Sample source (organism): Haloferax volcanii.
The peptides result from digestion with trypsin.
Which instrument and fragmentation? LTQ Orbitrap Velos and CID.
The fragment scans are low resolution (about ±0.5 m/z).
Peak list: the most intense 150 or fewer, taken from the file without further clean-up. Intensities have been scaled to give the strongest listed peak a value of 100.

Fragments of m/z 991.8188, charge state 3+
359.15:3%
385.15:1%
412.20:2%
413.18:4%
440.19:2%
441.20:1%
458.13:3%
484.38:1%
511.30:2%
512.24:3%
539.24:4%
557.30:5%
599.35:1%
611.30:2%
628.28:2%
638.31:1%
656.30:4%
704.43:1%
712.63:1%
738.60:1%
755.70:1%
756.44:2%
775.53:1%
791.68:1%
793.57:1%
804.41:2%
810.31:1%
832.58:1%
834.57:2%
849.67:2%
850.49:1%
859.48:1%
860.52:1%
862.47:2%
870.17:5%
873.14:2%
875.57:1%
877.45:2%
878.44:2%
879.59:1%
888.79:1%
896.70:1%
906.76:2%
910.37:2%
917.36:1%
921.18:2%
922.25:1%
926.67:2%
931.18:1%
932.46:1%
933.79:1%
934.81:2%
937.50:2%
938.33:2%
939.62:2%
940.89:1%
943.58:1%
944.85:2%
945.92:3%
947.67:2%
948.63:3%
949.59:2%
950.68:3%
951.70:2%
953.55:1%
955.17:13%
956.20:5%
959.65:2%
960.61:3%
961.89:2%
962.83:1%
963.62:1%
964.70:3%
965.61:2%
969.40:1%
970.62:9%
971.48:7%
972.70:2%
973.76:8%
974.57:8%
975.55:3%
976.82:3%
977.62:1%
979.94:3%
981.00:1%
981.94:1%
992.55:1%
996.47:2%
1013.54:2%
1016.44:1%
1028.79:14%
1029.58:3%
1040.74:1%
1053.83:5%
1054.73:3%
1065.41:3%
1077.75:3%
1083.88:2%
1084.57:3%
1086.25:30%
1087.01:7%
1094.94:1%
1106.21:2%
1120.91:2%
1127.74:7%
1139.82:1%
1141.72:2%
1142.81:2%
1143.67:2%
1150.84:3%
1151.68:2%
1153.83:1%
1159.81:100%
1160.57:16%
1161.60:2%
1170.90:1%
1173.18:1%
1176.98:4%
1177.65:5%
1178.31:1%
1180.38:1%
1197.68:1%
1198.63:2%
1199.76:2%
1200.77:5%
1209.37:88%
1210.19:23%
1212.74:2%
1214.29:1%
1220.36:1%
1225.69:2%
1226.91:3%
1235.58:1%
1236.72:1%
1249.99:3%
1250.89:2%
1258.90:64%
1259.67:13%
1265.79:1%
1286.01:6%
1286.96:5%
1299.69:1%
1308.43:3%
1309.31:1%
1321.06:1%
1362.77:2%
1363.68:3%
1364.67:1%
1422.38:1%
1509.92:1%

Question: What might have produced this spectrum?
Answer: {"AGDDVVVFDM(ox)GLNLSQVLIHDNVETEK": 0.99}

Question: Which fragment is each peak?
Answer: y20++ = 1159.81, y21++ = 1209.37, y22++ = 1258.90, y19++ = 1086.25, y18++ = 1028.79, y17++ = 955.17, y15++ = 870.17, b6 = 557.30, b7 = 656.30, b6-H2O = 539.24, b5 = 458.13, y9 = 1084.57, y23++ = 1308.43, b10 = 1065.41, b5-H2O = 440.19, y13++ = 756.44, y16++ = 926.67, y7 = 834.57

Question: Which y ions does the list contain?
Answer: y7, y9, y13, y15, y16, y17, y18, y19, y20, y21, y22 and y23.

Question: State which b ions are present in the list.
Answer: b5, b6, b7 and b10.

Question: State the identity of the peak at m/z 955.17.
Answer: m/z 955.17 = y17++; the last 17 residues (GLNLSQVLIHDNVETEK), charge 2+.

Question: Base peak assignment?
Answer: Ion y20++ is the peak at m/z 1159.81: the last 20 residues (FDMGLNLSQVLIHDNVETEK), charge 2+.